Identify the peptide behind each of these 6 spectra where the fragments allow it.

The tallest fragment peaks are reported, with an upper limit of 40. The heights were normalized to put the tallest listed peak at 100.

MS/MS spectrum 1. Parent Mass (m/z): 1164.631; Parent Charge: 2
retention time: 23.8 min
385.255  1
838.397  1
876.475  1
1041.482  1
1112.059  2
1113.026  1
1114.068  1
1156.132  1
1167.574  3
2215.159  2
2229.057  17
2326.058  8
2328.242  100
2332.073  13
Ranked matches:
#1 IHLQQQQQQQLLQEEALPR: 60%
Assignments: 385.255 [y3+] | 876.475 [b7+] | 1156.132 [precursor-NH3++] | 2215.159 [y18+] | 2328.242 [precursor+]

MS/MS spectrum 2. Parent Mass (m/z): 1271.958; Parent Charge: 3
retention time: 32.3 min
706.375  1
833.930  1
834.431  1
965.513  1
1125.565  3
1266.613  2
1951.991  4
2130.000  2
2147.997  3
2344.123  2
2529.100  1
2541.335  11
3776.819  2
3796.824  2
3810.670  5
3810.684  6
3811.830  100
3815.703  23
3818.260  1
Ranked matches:
#1 ALASIYSPDHTSSSFPSNPSTPVGSPSPLTGTSQWPR: 60%
Assignments: 706.375 [b7+] | 833.930 [y16++] | 834.431 [y16++ iso1] | 1125.565 [y22++] | 1951.991 [y19+] | 2130.000 [b21-H2O+] | 2147.997 [b21+] | 2344.123 [b23+]

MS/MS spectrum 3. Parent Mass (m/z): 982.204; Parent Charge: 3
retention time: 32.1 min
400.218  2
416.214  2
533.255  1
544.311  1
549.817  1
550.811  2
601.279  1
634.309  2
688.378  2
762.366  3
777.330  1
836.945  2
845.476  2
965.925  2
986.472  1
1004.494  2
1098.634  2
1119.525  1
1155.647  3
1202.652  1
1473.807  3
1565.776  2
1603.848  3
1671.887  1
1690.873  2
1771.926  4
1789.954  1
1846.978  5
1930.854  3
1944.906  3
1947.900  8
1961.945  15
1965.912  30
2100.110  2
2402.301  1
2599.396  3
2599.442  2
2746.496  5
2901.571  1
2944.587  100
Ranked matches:
#1 TPFPVILGHEGAGVVESVGPGVTTVKPGDK: 90%
Modifications: none; Calculated mass: 2943.5706 Da
Assignments: 416.214 [y4+] | 544.311 [y5+] | 549.817 [y11++] | 688.378 [b14++] | 836.945 [b17-H2O++] | 845.476 [y8+] | 1098.634 [y11+] | 1155.647 [y12+] | 1603.848 [b16+] | 1690.873 [b17+] | 1771.926 [b18-H2O+] | 1789.954 [b18+] | 1846.978 [b19+] | 2100.110 [b22+] | 2599.396 [y27+] | 2746.496 [y28+] | 2944.587 [precursor+]

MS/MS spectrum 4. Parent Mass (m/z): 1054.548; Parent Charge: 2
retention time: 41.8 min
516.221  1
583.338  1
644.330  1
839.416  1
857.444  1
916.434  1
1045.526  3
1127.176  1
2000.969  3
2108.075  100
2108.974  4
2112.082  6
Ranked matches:
#1 KSDLEANVEALVEESSFLK: 60%
Assignments: 644.330 [b6+] | 839.416 [y7+] | 857.444 [b8+] | 916.434 [b17-NH3++] | 1045.526 [precursor-H2O++] | 2108.075 [precursor+]

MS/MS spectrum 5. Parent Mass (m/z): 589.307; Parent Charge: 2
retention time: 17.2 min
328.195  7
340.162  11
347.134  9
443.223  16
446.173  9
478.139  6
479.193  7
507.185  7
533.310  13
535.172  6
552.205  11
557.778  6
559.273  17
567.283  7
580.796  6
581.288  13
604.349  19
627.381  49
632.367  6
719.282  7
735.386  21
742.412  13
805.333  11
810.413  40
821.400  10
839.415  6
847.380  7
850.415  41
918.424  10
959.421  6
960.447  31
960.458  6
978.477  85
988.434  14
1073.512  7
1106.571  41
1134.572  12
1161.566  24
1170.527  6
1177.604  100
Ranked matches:
#1 AKQDMAC(+57.02)LLK: 99%
Modifications: carbamidomethylation on C7; Calculated mass: 1176.5995 Da
Assignments: 328.195 [b3+] | 443.223 [b4+] | 446.173 [internal-QDMA] | 478.139 [internal-DMAC(+57.02)] | 533.310 [y4+] | 580.796 [precursor-NH3++] | 604.349 [y5+] | 735.386 [y6+] | 805.333 [b7+] | 850.415 [y7+] | 918.424 [b8+] | 960.458 [y8-H2O+] | 978.477 [y8+] | 1106.571 [y9+] | 1177.604 [precursor+]

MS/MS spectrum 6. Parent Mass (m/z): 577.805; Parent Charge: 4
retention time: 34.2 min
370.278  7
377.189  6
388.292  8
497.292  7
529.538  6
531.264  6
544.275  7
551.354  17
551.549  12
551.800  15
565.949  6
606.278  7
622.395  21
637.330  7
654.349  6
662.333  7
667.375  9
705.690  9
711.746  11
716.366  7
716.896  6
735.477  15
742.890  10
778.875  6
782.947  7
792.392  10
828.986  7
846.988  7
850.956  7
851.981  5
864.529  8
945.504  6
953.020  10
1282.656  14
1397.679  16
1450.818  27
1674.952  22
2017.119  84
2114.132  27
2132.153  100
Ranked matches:
#1 TDLEMQIEQLNEELAYLKK: 90%
Modifications: none; Calculated mass: 2307.1668 Da
Assignments: 388.292 [y3+] | 497.292 [y8++] | 551.354 [y4+] | 622.395 [y5+] | 735.477 [y6+] | 850.956 [y14-H2O++] | 864.529 [y7+]

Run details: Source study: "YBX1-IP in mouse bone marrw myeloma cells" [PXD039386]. The material is from Mus musculus. Cell lysis, YBX1 immunoprecipitation, SDS-PAGE, in-gel reduction (DTT), alkylation (iodoacetamide) and trypsin digestion, peptide extraction with acetonitrile/formic acid; LC-MS/MS on Q Exactive HF. For digestion, trypsin was used. Acquired on Q Exactive HF with CID.